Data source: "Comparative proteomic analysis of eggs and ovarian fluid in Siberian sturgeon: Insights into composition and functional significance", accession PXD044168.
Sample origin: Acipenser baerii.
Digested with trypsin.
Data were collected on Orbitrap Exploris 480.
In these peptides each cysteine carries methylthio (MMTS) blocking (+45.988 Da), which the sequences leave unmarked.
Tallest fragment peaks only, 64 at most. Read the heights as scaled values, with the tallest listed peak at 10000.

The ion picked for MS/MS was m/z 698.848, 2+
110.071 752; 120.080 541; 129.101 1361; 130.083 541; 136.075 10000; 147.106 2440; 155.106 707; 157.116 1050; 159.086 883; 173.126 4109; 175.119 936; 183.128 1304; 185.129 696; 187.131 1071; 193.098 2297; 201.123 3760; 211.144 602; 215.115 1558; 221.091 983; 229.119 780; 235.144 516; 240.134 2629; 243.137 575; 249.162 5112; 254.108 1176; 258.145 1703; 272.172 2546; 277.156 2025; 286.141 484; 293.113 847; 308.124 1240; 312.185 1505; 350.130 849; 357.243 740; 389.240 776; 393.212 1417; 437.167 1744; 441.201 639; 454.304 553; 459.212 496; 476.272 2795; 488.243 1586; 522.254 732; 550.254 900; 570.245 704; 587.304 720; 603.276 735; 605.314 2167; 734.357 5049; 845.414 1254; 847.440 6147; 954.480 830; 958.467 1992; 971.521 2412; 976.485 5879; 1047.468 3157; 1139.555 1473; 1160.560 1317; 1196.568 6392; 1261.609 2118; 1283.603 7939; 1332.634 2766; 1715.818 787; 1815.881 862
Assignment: ISGYEIEESIEK
Chance of being right: 0.99
PTMs: none; Formula: C61H97N13O24; Matched intensity: 59%; Bond coverage: 9 of 11; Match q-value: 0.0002; Neutral mass: 1395.681 Da
Labelled peaks: 389.24 -> y3 | 476.27 -> y4 | 605.31 -> y5 | 734.36 -> y6 | 847.44 -> y7 | 976.49 -> y8 | 1139.56 -> y9 | 1196.57 -> y10 | 1283.60 -> y11 | 201.12 -> b2 | 258.15 -> b3 | 550.25 -> b5 | 129.10 -> y1-H2O | 587.30 -> y5-H2O | 958.47 -> y8-H2O | 240.13 -> b3-H2O | 173.13 -> a2 | 522.25 -> a5 | 193.10 -> int. GY-CO | 221.09 -> int. GY | 293.11 -> int. YE | 308.12 -> int. SGY | 437.17 -> int. SGYE | 459.21 -> int. IEES | 136.08 -> imm(Y)